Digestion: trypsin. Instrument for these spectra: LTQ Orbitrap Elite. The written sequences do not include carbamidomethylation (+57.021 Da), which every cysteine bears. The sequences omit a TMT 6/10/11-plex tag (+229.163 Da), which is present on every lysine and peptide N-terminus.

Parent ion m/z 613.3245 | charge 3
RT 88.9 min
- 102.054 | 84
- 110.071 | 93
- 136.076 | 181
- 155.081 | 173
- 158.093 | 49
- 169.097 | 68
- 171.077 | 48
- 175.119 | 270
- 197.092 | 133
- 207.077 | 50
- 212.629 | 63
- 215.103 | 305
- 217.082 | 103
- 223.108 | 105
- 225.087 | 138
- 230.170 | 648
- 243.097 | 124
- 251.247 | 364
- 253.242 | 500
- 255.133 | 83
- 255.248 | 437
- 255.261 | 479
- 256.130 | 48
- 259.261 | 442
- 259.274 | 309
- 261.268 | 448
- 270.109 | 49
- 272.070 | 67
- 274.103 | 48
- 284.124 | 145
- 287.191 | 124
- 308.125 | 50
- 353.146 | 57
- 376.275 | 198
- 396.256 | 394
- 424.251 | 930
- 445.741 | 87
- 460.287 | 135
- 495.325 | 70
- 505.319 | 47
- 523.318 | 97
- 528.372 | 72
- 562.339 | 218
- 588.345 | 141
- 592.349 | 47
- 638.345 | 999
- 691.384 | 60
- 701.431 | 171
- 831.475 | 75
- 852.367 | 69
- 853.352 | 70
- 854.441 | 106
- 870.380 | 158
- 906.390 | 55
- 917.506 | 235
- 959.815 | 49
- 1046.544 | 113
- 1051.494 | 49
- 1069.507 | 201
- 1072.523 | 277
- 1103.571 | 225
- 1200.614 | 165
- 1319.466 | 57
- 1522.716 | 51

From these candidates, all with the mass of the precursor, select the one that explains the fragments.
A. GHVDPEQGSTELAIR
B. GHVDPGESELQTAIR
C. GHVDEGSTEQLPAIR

B
For the b and y ions, the match counts are 8 for A, 13 for B and 7 for C.

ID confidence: high, 99%
What each peak is: 638.345: b4, 424.251: b2, 230.170: tag ion, 396.256: a2, 175.119: y1, 917.506: y8, 1103.571: y10, 701.431: y6, 1200.614: y11, 284.124: int. PGE, 588.345: y5, 460.287: y4, 287.191: b1, 1046.544: y9, 523.318: b3, 110.071: Imm-H, 102.054: Imm-E, 495.325: a3, 212.629: b2^2, 158.093: y1-NH3, 270.109: int. DPG, 274.103: int. GES